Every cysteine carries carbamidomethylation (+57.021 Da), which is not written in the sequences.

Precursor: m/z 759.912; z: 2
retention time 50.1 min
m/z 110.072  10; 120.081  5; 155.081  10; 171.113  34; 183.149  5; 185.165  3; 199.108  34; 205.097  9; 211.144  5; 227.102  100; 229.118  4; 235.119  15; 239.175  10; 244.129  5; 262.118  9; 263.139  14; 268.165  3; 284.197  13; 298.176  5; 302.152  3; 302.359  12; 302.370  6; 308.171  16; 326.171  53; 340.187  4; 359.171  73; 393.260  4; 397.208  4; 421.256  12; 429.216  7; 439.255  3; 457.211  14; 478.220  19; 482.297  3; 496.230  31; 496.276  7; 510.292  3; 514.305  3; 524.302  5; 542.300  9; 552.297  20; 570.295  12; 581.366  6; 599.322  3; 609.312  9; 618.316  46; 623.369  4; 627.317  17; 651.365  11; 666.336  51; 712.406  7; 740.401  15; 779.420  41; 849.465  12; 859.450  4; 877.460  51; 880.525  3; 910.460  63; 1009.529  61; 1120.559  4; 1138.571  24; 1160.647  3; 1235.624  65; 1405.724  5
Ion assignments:
y1+: 205.097
y2+: 262.118
y3+: 359.171
y4+: 496.230
y5+: 609.312
y6+: 666.336
y7+: 779.420
y8+: 910.460
y9+: 1009.529
y10+: 1138.571
y11+: 1235.624
y11++: 618.316
y13+: 1405.724
b2+: 171.113
b3+: 284.197
b5+: 510.292
b7+: 740.401
b11+: 1160.647
y4-H2O+: 478.220
y10-H2O+: 1120.559
a5+: 482.297
a7+: 712.406
PG internal: 155.081
LP-CO internal: 183.149
PE-CO internal: 199.108
LP internal: 211.144
PE internal: 227.102
EV internal: 229.118
HP internal: 235.119
GLP internal: 268.165
MLG internal: 302.152
GIH internal: 308.171
PEV internal: 326.171
LPE internal: 340.187
GLPE internal: 397.208
LGIH internal: 421.256
LPEV internal: 439.255
PEVM internal: 457.211
PEVML internal: 570.295
PEVMLG internal: 627.317
immonium H: 110.072
Candidates:
- IGLPEVMLGIHPGW [99%]
Modified residues: none
Calculated monoisotopic mass: 1517.8065 Da
Intensity explained: 81%
Bonds covered: 13 of 13
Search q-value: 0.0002
Stretches of unproven order: none

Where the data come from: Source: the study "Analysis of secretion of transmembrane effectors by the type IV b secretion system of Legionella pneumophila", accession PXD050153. This sample is of Legionella pneumophila origin. Proteolysis: trypsin. MS2 spectra: HCD, acquired on Q Exactive.